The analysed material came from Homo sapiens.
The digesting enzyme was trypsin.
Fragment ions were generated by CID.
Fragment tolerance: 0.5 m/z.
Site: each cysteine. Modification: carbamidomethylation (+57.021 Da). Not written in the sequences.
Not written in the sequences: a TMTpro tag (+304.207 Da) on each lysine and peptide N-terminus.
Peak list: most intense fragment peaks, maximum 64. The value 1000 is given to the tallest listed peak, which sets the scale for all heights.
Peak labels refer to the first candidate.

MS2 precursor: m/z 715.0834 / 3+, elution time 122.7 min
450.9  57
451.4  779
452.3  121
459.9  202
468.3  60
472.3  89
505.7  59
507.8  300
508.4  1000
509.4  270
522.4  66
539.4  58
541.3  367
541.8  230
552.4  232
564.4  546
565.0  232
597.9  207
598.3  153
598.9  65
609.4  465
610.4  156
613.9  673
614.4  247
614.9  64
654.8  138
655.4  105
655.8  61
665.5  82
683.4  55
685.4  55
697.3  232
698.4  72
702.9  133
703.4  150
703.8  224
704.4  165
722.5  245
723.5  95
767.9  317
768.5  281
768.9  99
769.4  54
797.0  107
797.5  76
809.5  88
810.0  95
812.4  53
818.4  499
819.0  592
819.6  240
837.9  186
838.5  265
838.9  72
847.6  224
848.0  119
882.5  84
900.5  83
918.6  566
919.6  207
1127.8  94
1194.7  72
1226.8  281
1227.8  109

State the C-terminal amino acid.
Lysine (K).

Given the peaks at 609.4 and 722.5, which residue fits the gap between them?
Spacing 113.1 -> leucine or isoleucine (L/I), residue mass 113.1.

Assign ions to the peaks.
451.4 y1; 452.3 y1 13C; 505.7 b7²⁺; 508.4 y2; 509.4 y2 13C; 539.4 b2; 541.3 b8²⁺; 597.9 b9²⁺; 609.4 y3; 610.4 y3 13C; 654.8 b10²⁺; 665.5 b4-H2O; 683.4 b4; 704.4 y4-H2O; 722.5 y4; 723.5 y4 13C; 767.9 b12²⁺; 809.5 b13-H2O²⁺; 819.0 b13²⁺; 882.5 b6; 1194.7 b9

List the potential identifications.
SFGSAQQALNILTGK
ID confidence: confident, 99%

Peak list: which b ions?
b2, b4, b6, b7, b8, b9, b10, b12 and b13.

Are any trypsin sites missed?
Missed sites: 0.

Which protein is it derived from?
RNA exonuclease 5 (REXO5, Q96IC2), residues 649 to 663.